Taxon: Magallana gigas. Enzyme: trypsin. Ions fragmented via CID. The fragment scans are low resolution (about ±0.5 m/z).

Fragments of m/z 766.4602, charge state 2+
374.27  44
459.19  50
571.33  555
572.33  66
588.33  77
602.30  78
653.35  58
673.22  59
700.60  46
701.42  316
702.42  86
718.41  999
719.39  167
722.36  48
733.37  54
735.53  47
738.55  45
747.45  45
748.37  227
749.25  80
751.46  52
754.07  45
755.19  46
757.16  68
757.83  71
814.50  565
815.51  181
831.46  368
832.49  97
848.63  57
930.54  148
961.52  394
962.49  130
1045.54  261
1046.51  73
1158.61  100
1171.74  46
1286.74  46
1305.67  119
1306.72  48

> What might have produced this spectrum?
ILFLDVLFPLDVK
Est. probability: 99%
Could also be: none close

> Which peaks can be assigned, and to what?
  374.27 b3
  459.19 a4
  571.33 y5
  572.33 y5 iso1
  602.30 b5
  653.35 y11++
  701.42 b6
  702.42 b6 iso1
  718.41 y6
  719.39 y6 iso1
  814.50 b7
  815.51 b7 iso1
  831.46 y7
  832.49 y7 iso1
  930.54 y8
  961.52 b8
  962.49 b8 iso1
  1045.54 y9
  1046.51 y9 iso1
  1158.61 y10
  1171.74 b10
  1286.74 b11
  1305.67 y11
  1306.72 y11 iso1

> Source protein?
UDP-glucose:glycoprotein glucosyltransferase 1 (A0A8W8IXA6), residues 1314 to 1326; the same sequence is also encoded elsewhere (other genes: 1).

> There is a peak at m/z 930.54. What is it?
What appears at m/z 930.54 is y8, namely the last 8 residues (VLFPLDVK), charge 1+.

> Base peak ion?
Peak at m/z 718.41, assigned y6: the last 6 residues (FPLDVK), charge 1+.

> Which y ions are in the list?
y5, y6, y7, y8, y9, y10 and y11.